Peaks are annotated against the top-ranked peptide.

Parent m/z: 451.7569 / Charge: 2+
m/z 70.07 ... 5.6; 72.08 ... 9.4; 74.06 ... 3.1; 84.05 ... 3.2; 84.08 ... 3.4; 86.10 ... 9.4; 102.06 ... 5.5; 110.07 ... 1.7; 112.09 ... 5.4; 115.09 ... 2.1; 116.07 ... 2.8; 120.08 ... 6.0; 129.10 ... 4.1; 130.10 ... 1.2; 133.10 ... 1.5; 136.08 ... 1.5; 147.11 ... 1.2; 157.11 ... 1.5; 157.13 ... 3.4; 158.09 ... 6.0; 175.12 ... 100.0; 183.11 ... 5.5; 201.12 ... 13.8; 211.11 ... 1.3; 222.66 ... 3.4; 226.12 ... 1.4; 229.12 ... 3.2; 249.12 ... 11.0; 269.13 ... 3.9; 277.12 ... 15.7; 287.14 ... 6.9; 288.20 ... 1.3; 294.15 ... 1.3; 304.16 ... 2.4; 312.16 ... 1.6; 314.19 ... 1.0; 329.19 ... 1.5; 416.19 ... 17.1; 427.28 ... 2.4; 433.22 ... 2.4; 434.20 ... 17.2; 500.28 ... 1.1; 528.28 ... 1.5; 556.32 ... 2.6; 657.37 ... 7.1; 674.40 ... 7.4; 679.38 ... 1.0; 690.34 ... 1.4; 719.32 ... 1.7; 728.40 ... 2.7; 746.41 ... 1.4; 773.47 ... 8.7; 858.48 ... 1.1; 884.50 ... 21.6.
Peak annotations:
mz,ion
72.08,imm(V)
74.06,imm(T)
84.05,imm(E-H2O)
86.10,imm(L/I)
102.06,a1
112.09,imm(R-NH3)
157.11,y1-H2O
158.09,y1-NH3
175.12,y1
201.12,a2
211.11,b2-H2O
229.12,b2
288.20,y2
312.16,b3-H2O
329.19,y5-NH3++
427.28,y3-NH3
500.28,int TERI
556.32,y4-NH3
657.37,y5-NH3
674.40,y5
728.40,b6
773.47,y6
Candidates, best first: {"EVTERIR": "highly likely, 95%"}
PTMs: none
Elemental formula: C37H67N13O13
Error: +1.2 ppm
Share of listed intensity explained: 56%
Cleavages seen: 4 of 6
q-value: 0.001
Protein match: Phospholipase D-like domain-containing protein (EGK68_04775, A0A427KPR0)
Protein's organism: Enterobacter cloacae
Order not fixed by the main ion series: T3-R5

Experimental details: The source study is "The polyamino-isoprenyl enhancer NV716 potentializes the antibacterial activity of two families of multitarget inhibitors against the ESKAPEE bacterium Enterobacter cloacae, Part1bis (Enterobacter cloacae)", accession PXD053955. Species sampled: Enterobacter cloacae. Sample conditions: strain: ATCC 23355; material: cell lysate; extract: streptavidin enrichment of click-labelled proteins. The peptides result from digestion with trypsin. MS instrument: Q Exactive Plus. The peak lists were processed by MaxQuant, which moves fragments of known charge to their 1+ m/z.